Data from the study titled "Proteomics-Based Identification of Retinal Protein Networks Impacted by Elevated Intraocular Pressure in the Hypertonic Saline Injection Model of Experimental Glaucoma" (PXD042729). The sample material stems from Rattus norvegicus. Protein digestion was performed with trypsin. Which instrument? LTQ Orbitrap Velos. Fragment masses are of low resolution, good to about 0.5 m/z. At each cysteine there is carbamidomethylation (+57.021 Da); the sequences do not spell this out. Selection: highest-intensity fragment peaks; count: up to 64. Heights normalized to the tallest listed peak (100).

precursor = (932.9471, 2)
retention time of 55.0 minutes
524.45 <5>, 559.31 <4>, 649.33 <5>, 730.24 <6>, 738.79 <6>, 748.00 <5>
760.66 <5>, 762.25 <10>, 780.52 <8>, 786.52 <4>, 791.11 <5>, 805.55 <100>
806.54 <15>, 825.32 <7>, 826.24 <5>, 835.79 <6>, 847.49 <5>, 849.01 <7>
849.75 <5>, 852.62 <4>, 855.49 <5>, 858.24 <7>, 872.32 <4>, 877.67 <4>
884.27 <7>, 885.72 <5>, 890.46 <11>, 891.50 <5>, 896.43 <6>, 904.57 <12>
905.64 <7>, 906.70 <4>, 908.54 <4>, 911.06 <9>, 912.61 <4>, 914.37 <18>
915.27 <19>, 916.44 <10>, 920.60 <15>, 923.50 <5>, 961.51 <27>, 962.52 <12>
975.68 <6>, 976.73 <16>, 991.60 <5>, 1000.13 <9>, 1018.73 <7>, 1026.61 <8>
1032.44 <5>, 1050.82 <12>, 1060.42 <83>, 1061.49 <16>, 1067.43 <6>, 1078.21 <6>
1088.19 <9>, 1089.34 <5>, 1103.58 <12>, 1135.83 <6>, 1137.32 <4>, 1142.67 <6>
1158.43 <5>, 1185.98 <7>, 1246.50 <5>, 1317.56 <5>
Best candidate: [Gln->pyro-Glu]-QGFGEM[Oxidation]LQAVPLADSFR
Posterior probability: 99%
Also possible: none
Mods: cyclisation to pyroglutamate on the N-terminus and oxidation on M6; Calculated monoisotopic mass: 1863.8825 Da; Matched intensity: 49%; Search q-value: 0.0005; Residues whose order the peaks leave open: Q1-M6, P11-A13, D14-R17
Interpreted peaks: y7 (805.55), b10 (1060.42), b9 (961.51), b10 M+1 (1061.49), y7 M+1 (806.54), b9 M+1 (962.52), y8 (904.57), y10 (1103.58), b8 (890.46), b7 (762.25), y8 M+1 (905.64), y9 (975.68), b6 (649.33), y4 (524.45), b8 M+1 (891.50)